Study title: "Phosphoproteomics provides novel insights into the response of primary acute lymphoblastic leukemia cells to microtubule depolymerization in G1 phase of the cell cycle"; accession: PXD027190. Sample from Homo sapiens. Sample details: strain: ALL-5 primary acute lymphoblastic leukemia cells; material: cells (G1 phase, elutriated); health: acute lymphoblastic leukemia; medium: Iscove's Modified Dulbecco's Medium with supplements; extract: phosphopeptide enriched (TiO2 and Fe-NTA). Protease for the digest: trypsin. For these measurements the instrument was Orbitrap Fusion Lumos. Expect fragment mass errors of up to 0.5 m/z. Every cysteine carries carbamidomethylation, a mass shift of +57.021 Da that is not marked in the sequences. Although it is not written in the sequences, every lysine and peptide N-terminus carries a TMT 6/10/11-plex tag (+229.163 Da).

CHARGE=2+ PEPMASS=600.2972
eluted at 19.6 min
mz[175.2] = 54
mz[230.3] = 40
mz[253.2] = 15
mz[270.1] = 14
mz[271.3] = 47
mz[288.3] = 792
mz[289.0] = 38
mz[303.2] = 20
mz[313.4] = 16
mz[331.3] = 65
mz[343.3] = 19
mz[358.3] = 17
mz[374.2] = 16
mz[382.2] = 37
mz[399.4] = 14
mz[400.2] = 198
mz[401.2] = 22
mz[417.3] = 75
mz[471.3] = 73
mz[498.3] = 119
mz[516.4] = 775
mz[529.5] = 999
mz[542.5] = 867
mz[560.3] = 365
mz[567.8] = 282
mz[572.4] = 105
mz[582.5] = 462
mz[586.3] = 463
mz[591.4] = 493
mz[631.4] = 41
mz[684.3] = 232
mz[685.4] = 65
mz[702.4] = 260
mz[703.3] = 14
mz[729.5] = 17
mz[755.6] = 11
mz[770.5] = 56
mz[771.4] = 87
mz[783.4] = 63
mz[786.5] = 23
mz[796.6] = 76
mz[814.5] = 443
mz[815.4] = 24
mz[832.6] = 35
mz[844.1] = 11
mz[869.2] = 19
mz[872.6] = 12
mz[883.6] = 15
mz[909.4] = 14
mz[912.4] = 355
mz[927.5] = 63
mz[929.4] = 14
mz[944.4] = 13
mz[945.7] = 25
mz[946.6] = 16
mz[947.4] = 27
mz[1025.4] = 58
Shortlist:
- TS(ph)ADVEIR (98%)
Modified residues: phosphorylation on S2; Chemical formula: C44[13C]4H84N12[15N]O20P; Calculated monoisotopic mass: 1198.5798 Da; Explained intensity: 56%; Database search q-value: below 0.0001; Protein: Helicase SRCAP (SRCAP, Q6ZRS2); Location: 2724-2731; Taxon: Homo sapiens; Stretches of unproven order: none
Fragment ions: 175.2 y(1); 271.3 y(2)-NH3; 288.3 y(2); 303.2 a(1); 331.3 b(1); 400.2 b(2)-H3PO4 or y(3)-NH3; 417.3 y(3); 471.3 b(3)-H3PO4; 498.3 b(2); 516.4 y(4); 586.3 b(4)-H3PO4; 591.4 precursor-H2O++; 631.4 y(5); 684.3 b(4); 702.4 y(6); 703.3 y(6) M+1; 771.4 y(7)-H3PO4; 783.4 b(5); 814.5 b(6)-H3PO4; 815.4 b(6)-H3PO4 M+1; 912.4 b(6); 927.5 b(7)-H3PO4; 1025.4 b(7)